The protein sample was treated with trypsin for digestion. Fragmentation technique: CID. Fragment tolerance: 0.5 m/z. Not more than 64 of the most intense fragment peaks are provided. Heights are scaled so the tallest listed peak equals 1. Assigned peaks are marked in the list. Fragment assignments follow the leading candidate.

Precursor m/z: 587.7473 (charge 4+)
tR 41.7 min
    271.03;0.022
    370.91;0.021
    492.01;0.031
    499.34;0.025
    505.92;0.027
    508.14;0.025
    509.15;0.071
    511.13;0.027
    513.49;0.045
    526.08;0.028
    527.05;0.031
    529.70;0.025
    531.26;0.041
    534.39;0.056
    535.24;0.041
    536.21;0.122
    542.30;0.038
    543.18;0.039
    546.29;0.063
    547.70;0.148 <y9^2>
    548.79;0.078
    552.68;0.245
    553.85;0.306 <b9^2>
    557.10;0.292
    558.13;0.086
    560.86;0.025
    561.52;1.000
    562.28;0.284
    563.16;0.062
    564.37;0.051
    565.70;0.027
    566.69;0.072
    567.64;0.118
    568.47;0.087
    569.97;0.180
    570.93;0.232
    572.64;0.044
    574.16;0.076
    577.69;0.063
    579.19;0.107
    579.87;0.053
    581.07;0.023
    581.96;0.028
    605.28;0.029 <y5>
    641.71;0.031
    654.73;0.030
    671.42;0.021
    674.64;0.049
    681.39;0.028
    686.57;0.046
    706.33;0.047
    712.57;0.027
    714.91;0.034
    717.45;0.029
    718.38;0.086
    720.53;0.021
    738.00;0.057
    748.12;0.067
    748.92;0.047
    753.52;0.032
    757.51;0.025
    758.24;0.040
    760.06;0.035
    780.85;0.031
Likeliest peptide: (+57.02)-FFTSHNGMQFSTWDNDNDK
How sure: unlikely